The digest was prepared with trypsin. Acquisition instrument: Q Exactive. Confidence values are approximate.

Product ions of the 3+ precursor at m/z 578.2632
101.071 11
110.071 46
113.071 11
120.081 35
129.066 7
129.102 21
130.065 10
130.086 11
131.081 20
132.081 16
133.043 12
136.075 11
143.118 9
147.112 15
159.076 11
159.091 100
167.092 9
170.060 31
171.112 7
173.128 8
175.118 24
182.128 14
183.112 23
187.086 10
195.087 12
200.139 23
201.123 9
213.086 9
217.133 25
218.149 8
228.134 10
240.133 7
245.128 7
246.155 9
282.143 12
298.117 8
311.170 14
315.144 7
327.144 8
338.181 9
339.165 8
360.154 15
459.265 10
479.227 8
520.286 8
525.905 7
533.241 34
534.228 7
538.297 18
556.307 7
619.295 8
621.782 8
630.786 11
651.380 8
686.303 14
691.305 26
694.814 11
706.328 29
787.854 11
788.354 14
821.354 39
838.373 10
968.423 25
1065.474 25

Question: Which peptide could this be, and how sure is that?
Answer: {"GTWQEVGHFPDC[+57.0215]TAK": "high, 99%"}

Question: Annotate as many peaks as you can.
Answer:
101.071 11 Imm-Q
110.071 46 Imm-H
113.071 11 n/a
120.081 35 Imm-F
129.066 7 n/a
129.102 21 y1-H2O+
130.065 10 n/a
130.086 11 y1-NH3+
131.081 20 a2+
132.081 16 n/a
133.043 12 Imm-C(cam)
136.075 11 n/a
143.118 9 n/a
147.112 15 y1+
159.076 11 b2+
159.091 100 Imm-W
167.092 9 n/a
170.060 31 n/a
171.112 7 n/a
173.128 8 n/a
175.118 24 n/a
182.128 14 n/a
183.112 23 n/a
187.086 10 n/a
195.087 12 n/a
200.139 23 y2-H2O+
201.123 9 y2-NH3+
213.086 9 n/a
217.133 25 n/a
218.149 8 y2+
228.134 10 n/a
240.133 7 n/a
245.128 7 n/a
246.155 9 n/a
282.143 12 n/a
298.117 8 n/a
311.170 14 n/a
315.144 7 n/a
327.144 8 b3-H2O+
338.181 9 n/a
339.165 8 n/a
360.154 15 int FPD
459.265 10 n/a
479.227 8 y4+
520.286 8 n/a
525.905 7 n/a
533.241 34 n/a
534.228 7 n/a
538.297 18 n/a
556.307 7 n/a
619.295 8 n/a
621.782 8 y11-H2O++
630.786 11 y11++
651.380 8 n/a
686.303 14 y12-NH3++
691.305 26 y6+
694.814 11 y12++
706.328 29 n/a
787.854 11 y13++
788.354 14 y13++ isotope
821.354 39 y7-NH3+
838.373 10 y7+
968.423 25 n/a
1065.474 25 n/a
Likely also present: QVAGISLPFDSC[+57.0215]NVAR (3+, m/z 578.63): 175.118 -> y1+ | 228.134 -> b2+ | 246.155 -> y2+ | 459.265 -> y4+ | 556.307 -> b6+ | 619.295 -> y5+ | 706.328 -> y6+ | 968.423 -> y8+ | 1065.474 -> y9+